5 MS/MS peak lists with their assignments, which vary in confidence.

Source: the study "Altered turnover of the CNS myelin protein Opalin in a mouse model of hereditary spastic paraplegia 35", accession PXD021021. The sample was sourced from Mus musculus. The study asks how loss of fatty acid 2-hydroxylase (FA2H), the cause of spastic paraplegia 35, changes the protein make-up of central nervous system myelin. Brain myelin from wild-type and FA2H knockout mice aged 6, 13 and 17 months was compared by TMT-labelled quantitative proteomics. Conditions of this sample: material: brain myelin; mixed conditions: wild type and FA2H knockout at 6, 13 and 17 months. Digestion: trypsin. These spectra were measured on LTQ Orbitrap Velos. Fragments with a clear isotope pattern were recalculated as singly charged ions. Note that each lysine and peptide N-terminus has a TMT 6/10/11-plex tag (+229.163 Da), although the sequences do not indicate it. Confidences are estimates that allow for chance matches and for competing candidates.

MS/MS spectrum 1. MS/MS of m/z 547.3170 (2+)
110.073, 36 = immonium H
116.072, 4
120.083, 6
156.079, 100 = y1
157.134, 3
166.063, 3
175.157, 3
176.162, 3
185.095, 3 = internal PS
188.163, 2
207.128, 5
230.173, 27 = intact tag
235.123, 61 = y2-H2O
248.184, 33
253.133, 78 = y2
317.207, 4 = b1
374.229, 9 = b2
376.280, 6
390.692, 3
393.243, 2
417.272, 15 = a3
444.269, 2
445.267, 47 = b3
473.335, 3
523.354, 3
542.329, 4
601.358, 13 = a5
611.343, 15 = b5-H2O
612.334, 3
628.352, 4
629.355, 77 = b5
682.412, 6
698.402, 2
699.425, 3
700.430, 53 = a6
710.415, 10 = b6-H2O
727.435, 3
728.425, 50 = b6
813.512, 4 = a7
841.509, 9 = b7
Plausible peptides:
* SGAPSVLPH 0.95
Mods: only the fixed ones
Molecular formula: C46[13C]4H81N12[15N]O14

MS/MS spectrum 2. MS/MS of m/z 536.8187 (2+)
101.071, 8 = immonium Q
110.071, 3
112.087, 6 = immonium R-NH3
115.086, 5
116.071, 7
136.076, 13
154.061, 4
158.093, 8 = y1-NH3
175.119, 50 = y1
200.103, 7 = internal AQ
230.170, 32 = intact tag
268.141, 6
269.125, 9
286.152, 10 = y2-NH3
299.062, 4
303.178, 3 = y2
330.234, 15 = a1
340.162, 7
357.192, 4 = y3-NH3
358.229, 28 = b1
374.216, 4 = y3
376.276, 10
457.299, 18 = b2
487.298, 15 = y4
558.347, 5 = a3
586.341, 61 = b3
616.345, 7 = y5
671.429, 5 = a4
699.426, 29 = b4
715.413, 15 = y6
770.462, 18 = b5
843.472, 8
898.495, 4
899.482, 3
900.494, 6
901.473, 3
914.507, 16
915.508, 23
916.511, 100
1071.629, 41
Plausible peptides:
* QVEIAQR 0.90
Mods: only the fixed ones
Molecular formula: C43[13C]4H82N13[15N]O14

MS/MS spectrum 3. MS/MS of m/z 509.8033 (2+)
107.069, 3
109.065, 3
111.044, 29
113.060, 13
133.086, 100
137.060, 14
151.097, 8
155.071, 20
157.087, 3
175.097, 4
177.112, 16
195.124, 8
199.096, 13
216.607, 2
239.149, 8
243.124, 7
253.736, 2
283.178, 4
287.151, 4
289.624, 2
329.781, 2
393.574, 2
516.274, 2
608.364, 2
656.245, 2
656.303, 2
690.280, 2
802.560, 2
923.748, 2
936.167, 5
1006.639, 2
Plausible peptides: not identified

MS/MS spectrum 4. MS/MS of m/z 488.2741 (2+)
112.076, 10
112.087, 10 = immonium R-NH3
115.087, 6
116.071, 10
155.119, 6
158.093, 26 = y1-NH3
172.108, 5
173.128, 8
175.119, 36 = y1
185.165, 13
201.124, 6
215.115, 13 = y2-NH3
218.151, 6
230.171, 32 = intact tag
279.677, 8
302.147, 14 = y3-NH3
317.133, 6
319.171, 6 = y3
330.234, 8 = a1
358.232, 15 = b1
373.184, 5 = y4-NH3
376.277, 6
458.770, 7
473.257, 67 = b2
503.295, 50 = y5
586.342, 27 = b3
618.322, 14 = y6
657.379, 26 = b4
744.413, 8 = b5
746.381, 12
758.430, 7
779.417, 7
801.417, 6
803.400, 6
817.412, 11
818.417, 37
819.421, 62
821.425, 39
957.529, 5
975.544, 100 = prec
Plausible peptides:
* QDIASGR 0.85
Mods: only the fixed ones
Molecular formula: C37[13C]4H71N12[15N]O14

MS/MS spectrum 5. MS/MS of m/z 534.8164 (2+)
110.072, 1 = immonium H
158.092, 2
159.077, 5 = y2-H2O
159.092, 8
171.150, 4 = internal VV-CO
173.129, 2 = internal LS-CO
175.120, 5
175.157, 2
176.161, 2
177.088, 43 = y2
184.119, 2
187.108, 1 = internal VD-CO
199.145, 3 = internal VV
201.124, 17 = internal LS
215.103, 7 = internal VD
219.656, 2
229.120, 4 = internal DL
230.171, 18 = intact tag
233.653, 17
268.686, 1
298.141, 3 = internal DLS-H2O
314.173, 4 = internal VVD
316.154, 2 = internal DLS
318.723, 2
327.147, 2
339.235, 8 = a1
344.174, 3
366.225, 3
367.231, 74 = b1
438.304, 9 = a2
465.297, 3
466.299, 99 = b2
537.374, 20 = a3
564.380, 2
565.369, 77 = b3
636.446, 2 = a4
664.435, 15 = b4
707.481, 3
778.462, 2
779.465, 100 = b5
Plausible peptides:
* HVVVDLSA 0.70